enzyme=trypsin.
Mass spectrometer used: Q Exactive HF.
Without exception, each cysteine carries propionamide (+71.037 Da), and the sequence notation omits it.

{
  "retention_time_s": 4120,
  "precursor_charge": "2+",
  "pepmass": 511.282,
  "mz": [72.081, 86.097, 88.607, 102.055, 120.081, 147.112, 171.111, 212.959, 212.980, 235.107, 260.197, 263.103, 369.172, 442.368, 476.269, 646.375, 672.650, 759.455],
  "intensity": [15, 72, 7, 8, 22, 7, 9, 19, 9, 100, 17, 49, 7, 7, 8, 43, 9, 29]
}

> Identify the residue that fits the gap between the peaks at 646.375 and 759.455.
The residue matching the gap of 113.080 is leucine or isoleucine (L/I), residue mass 113.084.

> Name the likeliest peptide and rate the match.
DFLGLSEIK
Posterior probability: 0.99

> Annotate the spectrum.
y1 147.112
y2 260.197
y4 476.269
y6 646.375
y7 759.455
b2 263.103
a2 235.107
int. LG 171.111
imm L/I 86.097
imm E 102.055
imm F 120.081

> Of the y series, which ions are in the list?
y1, y2, y4, y6 and y7.